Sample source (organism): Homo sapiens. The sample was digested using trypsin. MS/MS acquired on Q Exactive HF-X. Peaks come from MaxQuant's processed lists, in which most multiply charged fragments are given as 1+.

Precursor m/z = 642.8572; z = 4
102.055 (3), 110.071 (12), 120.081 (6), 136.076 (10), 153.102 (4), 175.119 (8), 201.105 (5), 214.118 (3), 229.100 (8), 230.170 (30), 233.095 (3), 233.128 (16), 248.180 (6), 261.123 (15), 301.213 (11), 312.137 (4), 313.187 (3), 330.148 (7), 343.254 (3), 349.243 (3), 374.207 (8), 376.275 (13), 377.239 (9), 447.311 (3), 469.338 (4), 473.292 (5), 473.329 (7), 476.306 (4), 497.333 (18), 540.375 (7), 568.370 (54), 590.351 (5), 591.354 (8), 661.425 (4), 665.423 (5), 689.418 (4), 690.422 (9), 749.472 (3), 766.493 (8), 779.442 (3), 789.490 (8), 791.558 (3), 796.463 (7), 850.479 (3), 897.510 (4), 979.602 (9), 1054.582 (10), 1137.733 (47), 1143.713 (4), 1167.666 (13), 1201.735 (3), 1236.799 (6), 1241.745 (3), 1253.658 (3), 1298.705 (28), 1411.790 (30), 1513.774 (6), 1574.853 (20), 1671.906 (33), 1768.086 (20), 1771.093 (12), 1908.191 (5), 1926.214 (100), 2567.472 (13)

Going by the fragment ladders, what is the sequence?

The neutral mass of the precursor (m/z 642.8572, 4+) is 2567.400 Da.

y ions read from the C-terminal end; the starting point is water plus a proton (19.018):
y1 175.119: +156.101 = R
y(n) 766.493: +591.374 = a gap that this step does not resolve
y(n) 1054.582: +288.089 = tentatively C(+57.02) + Q, order unknown
y(n) 1167.666: +113.084 = L/I
y(n) 1298.705: +131.039 = M
y(n) 1411.790: +113.085 = L/I
y(n) 1574.853: +163.063 = Y
y(n) 1671.906: +97.053 = P
Beyond the last y ion, up to the whole peptide (MH+): 896.50 = a gap that this step does not resolve

From a start of one proton (1.007), the b ions read from the N-terminal end:
b1 301.213: +300.206 = A with the terminal +229.16
b3 497.333: +196.120 = tentatively P + V, order unknown
b4 568.370: +71.037 = A
b5 665.423: +97.053 = P
b6 796.463: +131.040 = M
b7 897.510: +101.047 = T

Sequence with mass gaps: [+229.1629]-A<gap 196.120>APMTPYLML<gap 288.089><gap 591.374>R. L = Leu or Ile.

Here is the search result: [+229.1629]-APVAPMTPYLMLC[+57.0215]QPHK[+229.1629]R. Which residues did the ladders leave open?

- PV: calculated 196.121, observed 196.120
- C[+57.0215]Q: calculated 288.089, observed 288.089
- PHK[+229.1629]: calculated 591.370, observed 591.374
The peptide's calculated mass is 2567.394 Da.

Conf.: 0.99
Peak annotations:
175.119  y1
766.493  y4
1054.582  y6
1167.666  y7
1298.705  y8
1411.790  y9
1574.853  y10
1671.906  y11
301.213  b1
497.333  b3
568.370  b4
665.423  b5
796.463  b6
897.510  b7
749.472  y4-NH3
469.338  a3
540.375  a4
312.137  internal PMT-H2O
330.148  internal PMT
374.207  internal PYL
110.071  immonium H
136.076  immonium Y
230.170  whole tag